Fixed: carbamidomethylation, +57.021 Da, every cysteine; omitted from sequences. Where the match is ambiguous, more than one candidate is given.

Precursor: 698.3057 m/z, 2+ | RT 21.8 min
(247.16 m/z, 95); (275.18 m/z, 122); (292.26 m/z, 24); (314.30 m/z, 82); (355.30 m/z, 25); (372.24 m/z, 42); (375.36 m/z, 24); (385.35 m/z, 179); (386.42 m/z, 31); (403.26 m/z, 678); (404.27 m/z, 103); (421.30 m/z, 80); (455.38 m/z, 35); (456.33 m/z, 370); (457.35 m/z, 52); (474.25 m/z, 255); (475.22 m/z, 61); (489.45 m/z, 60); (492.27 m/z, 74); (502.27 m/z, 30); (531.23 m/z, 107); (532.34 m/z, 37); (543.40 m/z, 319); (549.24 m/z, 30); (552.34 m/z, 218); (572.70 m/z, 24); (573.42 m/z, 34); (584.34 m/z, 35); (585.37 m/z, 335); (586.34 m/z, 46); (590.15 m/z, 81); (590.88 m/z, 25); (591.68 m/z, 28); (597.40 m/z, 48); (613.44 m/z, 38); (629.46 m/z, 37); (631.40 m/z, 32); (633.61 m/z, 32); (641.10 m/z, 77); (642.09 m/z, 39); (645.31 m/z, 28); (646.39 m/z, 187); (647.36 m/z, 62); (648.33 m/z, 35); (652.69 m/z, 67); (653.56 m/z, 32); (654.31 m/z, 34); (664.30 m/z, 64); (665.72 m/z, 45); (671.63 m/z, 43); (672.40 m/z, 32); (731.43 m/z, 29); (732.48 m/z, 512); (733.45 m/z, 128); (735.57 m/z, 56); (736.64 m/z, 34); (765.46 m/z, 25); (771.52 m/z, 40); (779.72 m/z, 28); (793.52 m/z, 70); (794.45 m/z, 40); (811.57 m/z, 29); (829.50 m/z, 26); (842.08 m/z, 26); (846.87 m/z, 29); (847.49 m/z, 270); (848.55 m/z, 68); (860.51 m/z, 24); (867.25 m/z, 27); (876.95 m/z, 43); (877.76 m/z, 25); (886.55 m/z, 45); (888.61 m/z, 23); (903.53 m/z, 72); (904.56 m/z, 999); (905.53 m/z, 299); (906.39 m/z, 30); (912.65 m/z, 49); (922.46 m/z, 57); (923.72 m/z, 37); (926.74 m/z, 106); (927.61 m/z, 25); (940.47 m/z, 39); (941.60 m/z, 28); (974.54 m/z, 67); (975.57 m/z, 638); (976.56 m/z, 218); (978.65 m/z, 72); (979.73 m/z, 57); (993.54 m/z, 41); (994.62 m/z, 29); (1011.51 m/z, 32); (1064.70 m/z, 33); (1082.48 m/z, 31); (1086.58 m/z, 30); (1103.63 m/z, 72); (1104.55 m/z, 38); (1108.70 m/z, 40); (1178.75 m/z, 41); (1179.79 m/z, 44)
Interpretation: EYQAGDFEAAER[Label:13C(6)15N(4)]
ID confidence: 99%
Also possible: -
Formula: C53[13C]6H84N12[15N]4O23; Matched intensity: 72%; Source protein: UDP-N-acetylglucosamine--peptide N-acetylglucosaminyltransferase 110 kDa subunit (Ogt, Q8CGY8); Organism: Mus musculus; Order not shown by the fragments: E1-Y2, E11-R12
Explained peaks: 314.30 y2, 385.35 y3, 456.33 y4, 585.37 y5, 732.48 y6, 847.49 y7, 904.56 y8, 975.57 y9, 1103.63 y10, 552.34 y10²⁺, 421.30 b3, 492.27 b4, 664.30 b6, 940.47 b8, 1011.51 b9, 1082.48 b10, 829.50 y7-H2O, 886.55 y8-H2O, 1086.58 y10-NH3, 543.40 y10-H2O²⁺, 275.18 b2-H2O, 403.26 b3-H2O, 474.25 b4-H2O, 531.23 b5-H2O, 646.39 b6-H2O, 793.52 b7-H2O, 922.46 b8-H2O, 993.54 b9-H2O, 386.42 y3 13C, 457.35 y4 13C, 586.34 y5 13C, 733.45 y6 13C, 848.55 y7 13C, 905.53 y8 13C, 941.60 b8 13C, 976.56 y9 13C, 994.62 b9-H2O 13C, 1104.55 y10 13C

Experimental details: The material is from Mus musculus. Sample details: material: embryonic stem cells; silac mix: empty vector IP (light) vs Tet1 FLAG IP (heavy). Digest: trypsin. Spectra were recorded on LTQ Orbitrap Velos using CID fragmentation. Fragment masses are of low resolution, good to about 0.5 m/z.